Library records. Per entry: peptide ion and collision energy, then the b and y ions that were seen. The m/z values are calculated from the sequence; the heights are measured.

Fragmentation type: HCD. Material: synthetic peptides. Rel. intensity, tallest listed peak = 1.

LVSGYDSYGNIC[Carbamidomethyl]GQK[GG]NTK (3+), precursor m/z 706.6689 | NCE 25
147.113:0.02 y1
213.160:0.30 b2
248.160:0.03 y2
300.192:0.04 b3
362.203:0.07 y3
475.230:0.03 y7++
531.772:0.02 y8++
604.341:0.06 y4
617.304:0.05 y10++
635.304:0.01 b6
698.836:0.05 y11++
732.400:0.02 y5
742.352:0.12 y12++
789.421:0.15 y6
799.865:0.15 y13++
881.397:0.07 y14++
909.907:0.12 y15++
949.452:0.30 y7
953.423:1.00 y16++
1002.958:0.08 y17++
1056.463:0.04 b10
1062.536:0.08 y8
1169.547:0.02 b11
1176.579:0.04 y9
1233.600:0.13 y10
1396.664:0.03 y11
1483.696:0.01 y12

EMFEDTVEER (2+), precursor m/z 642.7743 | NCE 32
175.119:0.25 y1
261.090:0.30 b2
304.162:0.31 y2
408.159:0.03 b3
433.204:0.30 y3
512.733:0.02 y8++
532.273:0.25 y4
633.320:1.00 y5
748.347:0.98 y6
877.390:0.80 y7
1024.458:0.79 y8
1155.499:0.03 y9

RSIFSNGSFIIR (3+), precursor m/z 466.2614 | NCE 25
175.119:0.15 y1
201.147:0.05 y3++
244.140:0.03 b2
252.650:0.05 b4++
274.681:0.19 y4++
288.203:0.42 y2
296.166:0.06 b5++
318.197:0.05 y5++
353.188:0.04 b6++
357.224:0.48 b3
381.698:0.20 b7++
401.287:0.87 y3
425.214:0.02 b8++
504.293:0.60 b4
548.355:1.00 y4
591.325:0.29 b5
635.388:0.27 y5
692.409:0.37 y6
705.368:0.14 b6
762.389:0.23 b7
806.452:0.10 y7
849.421:0.11 b8
893.484:0.05 y8
996.490:0.03 b9

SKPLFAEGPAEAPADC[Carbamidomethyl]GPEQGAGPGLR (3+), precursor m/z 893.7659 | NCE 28
175.119:0.19 y1
216.134:0.18 b2
250.153:0.02 y5++
288.203:0.03 y2
345.224:0.02 y3
426.271:0.03 b4
442.277:0.25 y4
491.259:0.29 y10++
499.299:0.55 y5
519.770:0.13 y11++
564.290:0.04 b11++
570.336:0.24 y6
573.340:0.07 b5
599.785:0.11 y12++
627.357:1.00 y7
644.377:0.06 b6
657.299:0.06 y13++
741.344:0.75 y15++
755.416:0.48 y8
776.862:0.11 y16++
830.441:0.14 b8
841.384:0.04 y17++
884.458:0.15 y9
981.511:0.58 y10
998.531:0.12 b10
1038.533:0.66 y11
1127.573:0.22 b11
1198.610:0.77 b12
1313.590:0.26 y13
1366.700:0.05 b14
1384.627:0.14 y14
1481.680:0.39 y15
1552.717:0.04 y16
1698.779:0.03 b17

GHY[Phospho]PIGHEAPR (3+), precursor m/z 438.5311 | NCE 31
175.119:0.20 y1
195.088:0.85 b2
272.172:0.20 y2
305.159:0.54 y5++
333.670:0.26 y6++
343.209:0.57 y3
390.212:0.09 y7++
421.671:0.16 b7++
438.117:0.68 b3
438.738:0.35 y8++
472.251:1.00 y4
486.192:0.11 b8++
521.711:0.03 b9++
560.253:0.46 y9++
609.310:0.19 y5
648.254:0.18 b5
666.332:0.55 y6
705.276:0.27 b6
779.416:0.15 y7
876.469:0.03 y8

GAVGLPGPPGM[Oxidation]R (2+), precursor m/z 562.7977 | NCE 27
228.134:0.04 b3
285.156:0.17 b4
364.181:0.32 y7++
398.240:0.19 b5
420.723:0.03 y8++
573.281:0.04 y5
630.303:0.04 y6
727.356:1.00 y7
840.440:0.01 y8
897.461:0.06 y9

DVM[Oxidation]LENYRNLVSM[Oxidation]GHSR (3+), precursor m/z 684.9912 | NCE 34
175.119:0.32 y1
215.103:0.63 b2
262.151:0.09 y2
302.137:0.03 y5++
345.653:0.12 y6++
362.138:0.81 b3
395.187:0.03 y7++
399.210:0.07 y3
456.231:0.29 y4
475.222:0.06 b4
576.261:0.06 b9++
586.801:0.12 y10++
603.267:0.12 y5
632.803:0.06 b10++
668.333:0.12 y11++
682.337:0.03 b11++
690.299:0.54 y6
725.354:0.68 y12++
725.853:0.31 b12++
789.367:0.21 y7
789.876:0.72 y13++
799.371:0.03 b13++
846.418:1.00 y14++
902.451:0.09 y8
919.935:0.31 y15++
1016.494:0.06 y9
1151.515:0.10 b9
1172.595:0.04 y10
1264.599:0.04 b10